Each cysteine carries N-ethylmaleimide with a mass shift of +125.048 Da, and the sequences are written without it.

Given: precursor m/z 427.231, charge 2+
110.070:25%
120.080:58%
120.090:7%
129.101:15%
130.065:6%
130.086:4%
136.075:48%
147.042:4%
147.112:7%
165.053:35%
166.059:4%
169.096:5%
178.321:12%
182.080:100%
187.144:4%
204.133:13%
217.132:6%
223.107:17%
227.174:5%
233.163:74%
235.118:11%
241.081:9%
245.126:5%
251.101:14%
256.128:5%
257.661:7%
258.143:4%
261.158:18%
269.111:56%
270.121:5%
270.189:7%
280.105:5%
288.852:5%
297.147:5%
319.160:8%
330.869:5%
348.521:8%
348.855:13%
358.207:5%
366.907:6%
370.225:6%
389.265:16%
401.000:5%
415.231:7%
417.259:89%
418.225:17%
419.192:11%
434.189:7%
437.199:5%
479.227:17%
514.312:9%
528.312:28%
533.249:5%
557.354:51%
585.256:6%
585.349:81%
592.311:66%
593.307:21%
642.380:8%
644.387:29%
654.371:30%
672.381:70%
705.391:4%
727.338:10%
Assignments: [(182.080, "y1"), (269.111, "y2"), (437.199, "y4"), (270.189, "b2"), (417.259, "b3"), (514.312, "b4"), (257.661, "b4 2+"), (585.349, "b5"), (672.381, "b6"), (251.101, "y2-H2O"), (419.192, "y4-H2O"), (654.371, "b6-H2O"), (389.265, "a3"), (557.354, "a5"), (644.387, "a6"), (418.225, "parent-H2O 2+"), (169.096, "PA internal"), (217.132, "FP-CO internal"), (233.163, "LF-CO internal"), (245.126, "FP internal"), (256.128, "PAS internal"), (261.158, "LF internal"), (120.080, "F immonium"), (136.075, "Y immonium")]
Peptide call: RLFPASY (strong)
Modifications: none; Molecular formula: C41H60N10O10; Calculated monoisotopic mass: 852.4494 Da; Explained intensity: 65%; Measured neutral mass: 852.447 Da; Termini: one end was not made by the enzyme; Residues whose order the peaks leave open: R1-L2

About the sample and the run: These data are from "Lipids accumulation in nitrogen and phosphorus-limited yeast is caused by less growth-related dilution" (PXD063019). Organisms in this study: Yarrowia lipolytica and Rhodotorula toruloides. The sample: strain: IFO0880; material: cells; method: label-free data-dependent acquisition, Orbitrap Fusion Lumos. Digestion enzyme: trypsin. Fragmentation technique: HCD.